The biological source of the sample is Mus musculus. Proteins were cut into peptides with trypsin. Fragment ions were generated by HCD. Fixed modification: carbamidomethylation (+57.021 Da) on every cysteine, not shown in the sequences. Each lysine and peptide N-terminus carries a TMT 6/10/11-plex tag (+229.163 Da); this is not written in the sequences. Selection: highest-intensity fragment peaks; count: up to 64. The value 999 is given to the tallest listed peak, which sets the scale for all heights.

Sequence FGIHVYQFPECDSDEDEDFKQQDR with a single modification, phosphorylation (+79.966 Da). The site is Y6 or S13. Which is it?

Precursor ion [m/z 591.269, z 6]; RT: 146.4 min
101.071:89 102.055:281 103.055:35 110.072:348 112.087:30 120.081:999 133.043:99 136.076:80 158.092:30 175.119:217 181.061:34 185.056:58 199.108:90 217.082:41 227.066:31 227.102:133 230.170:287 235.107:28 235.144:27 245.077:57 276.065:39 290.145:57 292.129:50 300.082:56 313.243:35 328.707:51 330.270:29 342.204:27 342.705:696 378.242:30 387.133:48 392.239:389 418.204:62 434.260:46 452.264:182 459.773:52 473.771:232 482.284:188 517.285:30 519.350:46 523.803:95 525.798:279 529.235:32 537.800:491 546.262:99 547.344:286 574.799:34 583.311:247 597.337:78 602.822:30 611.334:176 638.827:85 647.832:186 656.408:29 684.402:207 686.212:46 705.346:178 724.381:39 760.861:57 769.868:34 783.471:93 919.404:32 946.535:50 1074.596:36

Take b6++ at 473.771, b7++ at 537.800 and b8++ at 611.334: this evidence fits S13 and not Y6. So it is S13: FGIHVYQFPECDS[Phospho]DEDEDFKQQDR.

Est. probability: 99%
Annotated peaks: 101.071 is imm(Q), 102.055 is imm(E), 110.072 is imm(H), 112.087 is imm(R-NH3), 120.081 is imm(F), 133.043 is imm(C(cam)), 136.076 is imm(Y), 158.092 is y1-NH3, 175.119 is y1, 199.108 is PE-CO internal, 217.082 is DE-CO internal, 227.066 is DE-H2O internal, 227.102 is PE internal, 230.170 is intact tag, 245.077 is DE internal, 276.065 is CD internal, 290.145 is y2, 292.129 is YQ internal, 342.705 is b4++, 387.133 is PEC internal, 392.239 is b5++, 418.204 is y3, 434.260 is b2, 452.264 is y5++, 473.771 is b6++, 517.285 is y6-NH3++, 519.350 is a3, 525.798 is y6++, 529.235 is y4-NH3, 537.800 is b7++, 546.262 is y4, 547.344 is b3, 574.799 is y7-NH3++, 583.311 is y7++, 602.822 is b8-NH3++, 611.334 is b8++, 638.827 is y8-H2O++, 647.832 is y8++, 656.408 is a4, 684.402 is b4, 705.346 is y9++, 724.381 is b10++, 760.861 is y10-H2O++, 769.868 is y10++, 783.471 is b5, 919.404 is y13-H3PO4++, 946.535 is b6, 1074.596 is b7